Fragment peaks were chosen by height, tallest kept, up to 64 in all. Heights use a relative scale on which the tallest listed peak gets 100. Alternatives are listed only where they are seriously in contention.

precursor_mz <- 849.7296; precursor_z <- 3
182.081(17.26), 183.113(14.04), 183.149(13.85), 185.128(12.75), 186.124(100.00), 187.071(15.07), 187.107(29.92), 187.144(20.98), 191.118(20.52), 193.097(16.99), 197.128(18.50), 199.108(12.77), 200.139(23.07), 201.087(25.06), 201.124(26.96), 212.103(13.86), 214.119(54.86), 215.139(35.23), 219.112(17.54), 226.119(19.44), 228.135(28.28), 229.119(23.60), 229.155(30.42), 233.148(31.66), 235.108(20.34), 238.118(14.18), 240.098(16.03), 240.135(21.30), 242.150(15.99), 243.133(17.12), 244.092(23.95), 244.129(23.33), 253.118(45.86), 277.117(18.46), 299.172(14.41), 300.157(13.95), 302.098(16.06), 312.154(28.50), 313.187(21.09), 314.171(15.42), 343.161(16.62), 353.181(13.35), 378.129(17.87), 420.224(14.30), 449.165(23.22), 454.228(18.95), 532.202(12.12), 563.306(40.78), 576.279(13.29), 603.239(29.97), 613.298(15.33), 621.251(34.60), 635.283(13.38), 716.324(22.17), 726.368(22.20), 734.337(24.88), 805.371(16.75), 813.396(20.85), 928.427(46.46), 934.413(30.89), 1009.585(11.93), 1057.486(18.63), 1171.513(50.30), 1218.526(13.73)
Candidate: TAFDDAIAELDTLNEDSYKDSTL
Reliability: 0.90
Mods: none
Calculated mass: 2546.1548 Da
Mass error: +4.8 ppm
Cleavages seen: 11 of 22
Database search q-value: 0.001
Precursor neutral mass: 2546.167 Da
Cleavage: one end was not made by the enzyme
Interpreted peaks: 233.148 = y2 | 563.306 = y5 | 726.368 = y6 | 813.396 = y7 | 928.427 = y8 | 1057.486 = y9 | 1171.513 = y10 | 621.251 = b6 | 734.337 = b7 | 805.371 = b8 | 934.413 = b9 | 215.139 = y2-H2O | 532.202 = b5-H2O | 603.239 = b6-H2O | 716.324 = b7-H2O | 300.157 = int(DAI) | 302.098 = int(DDA) | 314.171 = int(IAE) | 378.129 = int(FDD) | 449.165 = int(AFDD)

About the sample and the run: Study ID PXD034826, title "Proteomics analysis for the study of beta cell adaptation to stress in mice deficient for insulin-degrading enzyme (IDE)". Species sampled: Mus musculus. Conditions of this sample: strain: NOD; material: pancreatic islets. Enzyme used for proteolysis: trypsin. The instrument in this experiment was timsTOF. Fragment m/z values are singly charged equivalents where a charge could be assigned, and as recorded otherwise.